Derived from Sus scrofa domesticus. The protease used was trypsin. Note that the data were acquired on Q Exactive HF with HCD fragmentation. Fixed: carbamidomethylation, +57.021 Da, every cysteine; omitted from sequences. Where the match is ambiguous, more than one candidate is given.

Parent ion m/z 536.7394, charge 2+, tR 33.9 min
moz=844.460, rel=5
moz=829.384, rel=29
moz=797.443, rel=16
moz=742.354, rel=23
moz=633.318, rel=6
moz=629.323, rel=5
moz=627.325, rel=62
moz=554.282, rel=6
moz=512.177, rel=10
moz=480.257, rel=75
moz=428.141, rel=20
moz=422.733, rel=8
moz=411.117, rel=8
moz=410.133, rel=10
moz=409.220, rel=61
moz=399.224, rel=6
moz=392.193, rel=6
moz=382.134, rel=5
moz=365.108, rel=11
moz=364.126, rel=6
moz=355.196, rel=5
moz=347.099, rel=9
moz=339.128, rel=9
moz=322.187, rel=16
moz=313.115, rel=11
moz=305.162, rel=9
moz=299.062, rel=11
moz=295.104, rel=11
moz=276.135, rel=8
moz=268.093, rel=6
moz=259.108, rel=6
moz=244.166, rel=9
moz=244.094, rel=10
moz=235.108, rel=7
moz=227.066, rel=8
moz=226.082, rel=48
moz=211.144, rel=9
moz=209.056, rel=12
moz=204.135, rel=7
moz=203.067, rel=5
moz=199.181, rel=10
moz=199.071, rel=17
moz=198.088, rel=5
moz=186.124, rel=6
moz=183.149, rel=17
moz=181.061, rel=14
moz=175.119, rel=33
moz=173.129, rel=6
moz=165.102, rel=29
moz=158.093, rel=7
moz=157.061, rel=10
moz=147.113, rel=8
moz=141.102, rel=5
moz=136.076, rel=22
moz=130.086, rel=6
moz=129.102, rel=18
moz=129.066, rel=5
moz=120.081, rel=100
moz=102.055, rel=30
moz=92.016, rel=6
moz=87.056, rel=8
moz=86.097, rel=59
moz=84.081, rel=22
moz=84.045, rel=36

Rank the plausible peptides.
ENSDFASFR
P(correct): 99%
Runners-up: none close

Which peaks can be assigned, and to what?
imm(E-H2O) (84.05); imm(N) (87.06); a1 (102.06); imm(F) (120.08); y1-NH3 (158.09); y1 (175.12); internal-SD (203.07); b2-H2O (226.08); b2-NH3 (227.07); internal-SF (235.11); b2 (244.09); y2-NH3 (305.16); b3-H2O (313.12); y2 (322.19); y3-NH3 (392.19); y3 (409.22); b4-H2O (428.14); y4 (480.26); y5 (627.33); y6 (742.35); y7 (829.38)

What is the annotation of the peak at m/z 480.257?
The peak at m/z 480.257 is the ion y4, which here means the last 4 residues (ASFR), charge 1+.